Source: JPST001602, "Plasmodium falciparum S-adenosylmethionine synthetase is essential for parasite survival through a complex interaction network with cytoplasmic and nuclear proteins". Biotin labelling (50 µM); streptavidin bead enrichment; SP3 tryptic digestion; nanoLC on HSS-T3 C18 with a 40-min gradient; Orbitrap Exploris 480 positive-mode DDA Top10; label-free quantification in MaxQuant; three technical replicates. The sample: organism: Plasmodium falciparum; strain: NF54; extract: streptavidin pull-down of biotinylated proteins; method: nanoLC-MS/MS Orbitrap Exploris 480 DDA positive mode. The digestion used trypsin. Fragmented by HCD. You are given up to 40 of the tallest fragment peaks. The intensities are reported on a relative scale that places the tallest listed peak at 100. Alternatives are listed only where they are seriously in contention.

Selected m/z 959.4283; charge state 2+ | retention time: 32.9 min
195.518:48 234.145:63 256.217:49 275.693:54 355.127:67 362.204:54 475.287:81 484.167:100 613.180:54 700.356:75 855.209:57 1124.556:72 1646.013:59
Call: [Gln->pyro-Glu]-QNEEYFDEEYIIQSK [0.90]
PTMs: cyclisation to pyroglutamate on the N-terminus | Backbone bonds with an ion: 6 of 14 | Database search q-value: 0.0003 | Precursor neutral mass: 1916.842 Da
Fragment annotation:
m/z 234.145: y2
m/z 362.204: y3
m/z 475.287: y4
m/z 1124.556: y9
m/z 355.127: b3
m/z 484.167: b4